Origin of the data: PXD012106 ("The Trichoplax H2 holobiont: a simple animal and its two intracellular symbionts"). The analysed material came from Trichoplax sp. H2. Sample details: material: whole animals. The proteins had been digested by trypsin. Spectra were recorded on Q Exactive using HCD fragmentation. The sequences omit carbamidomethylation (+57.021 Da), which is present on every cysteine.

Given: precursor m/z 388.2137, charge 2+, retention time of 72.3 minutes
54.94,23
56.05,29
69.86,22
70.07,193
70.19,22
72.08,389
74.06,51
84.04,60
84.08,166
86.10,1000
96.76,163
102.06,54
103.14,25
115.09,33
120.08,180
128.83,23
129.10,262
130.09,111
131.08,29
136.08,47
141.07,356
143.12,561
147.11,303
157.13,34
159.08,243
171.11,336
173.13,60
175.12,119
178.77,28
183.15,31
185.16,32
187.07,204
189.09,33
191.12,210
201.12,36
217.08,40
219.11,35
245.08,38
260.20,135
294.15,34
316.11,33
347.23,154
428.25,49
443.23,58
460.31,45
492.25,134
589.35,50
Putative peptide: ADELSIK 98%
Mods: none
Error: +0.7 ppm
Protein match: 60S ribosomal protein L32 (TRIADDRAFT_36930, B3RKJ8)
Protein positions: 113-119
Measured neutral mass: 774.413 Da
Peak assignments: 147.11 y1; 260.20 y2; 347.23 y3; 460.31 y4; 589.35 y5; 187.07 b2; 316.11 b3; 129.10 y1-H2O; 130.09 y1-NH3; 159.08 a2; 84.04 E-H2O immonium; 84.08 K-NH3 immonium; 86.10 L/I immonium; 102.06 E immonium